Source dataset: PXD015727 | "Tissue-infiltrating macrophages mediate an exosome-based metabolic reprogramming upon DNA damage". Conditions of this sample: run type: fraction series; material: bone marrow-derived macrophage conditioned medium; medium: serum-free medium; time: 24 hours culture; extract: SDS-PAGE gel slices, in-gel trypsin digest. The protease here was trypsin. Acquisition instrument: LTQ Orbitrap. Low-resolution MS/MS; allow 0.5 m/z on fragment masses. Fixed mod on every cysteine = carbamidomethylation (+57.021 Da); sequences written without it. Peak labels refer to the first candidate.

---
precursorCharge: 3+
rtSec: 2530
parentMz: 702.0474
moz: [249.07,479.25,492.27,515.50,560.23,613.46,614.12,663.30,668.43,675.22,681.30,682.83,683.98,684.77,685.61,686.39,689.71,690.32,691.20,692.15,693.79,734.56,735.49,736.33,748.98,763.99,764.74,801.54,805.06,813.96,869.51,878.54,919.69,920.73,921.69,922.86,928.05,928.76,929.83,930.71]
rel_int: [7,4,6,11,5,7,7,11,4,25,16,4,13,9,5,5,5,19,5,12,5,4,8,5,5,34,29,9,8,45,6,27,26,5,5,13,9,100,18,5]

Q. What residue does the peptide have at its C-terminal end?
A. K = lysine.

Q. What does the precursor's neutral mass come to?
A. That works out to 2103.120 Da: (m/z − 1.00728) × 3.

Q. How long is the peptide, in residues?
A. Residue count: 20.

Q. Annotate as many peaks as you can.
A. 515.50 [y5], 614.12 [y11++], 663.30 [y12++ +V], 735.49 [y14++ +GS], 763.99 [y15++ +G], 813.96 [y16++ +V], 928.76 [y18++ +TE], 249.07 [b2 +TM[Oxidation]], 479.25 [b4 +TE], 692.15 [b7 +VGG], 560.23 [b5-H2O], 675.22 [b13++ or b7-NH3]

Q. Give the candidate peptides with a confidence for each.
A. TM[Oxidation]TEVGGSVEDLILKGPITK [0.99]

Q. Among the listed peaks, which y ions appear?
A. y5, y11, y12, y14, y15, y16 and y18.

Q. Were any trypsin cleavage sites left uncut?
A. Count: 1. Location: after K15.

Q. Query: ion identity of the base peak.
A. You are looking at y18++ at m/z 928.76, which corresponds to the last 18 residues (TEVGGSVEDLILKGPITK), charge 2+.

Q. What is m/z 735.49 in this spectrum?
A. The ion at m/z 735.49 is y14++, corresponding to the last 14 residues (GSVEDLILKGPITK), charge 2+.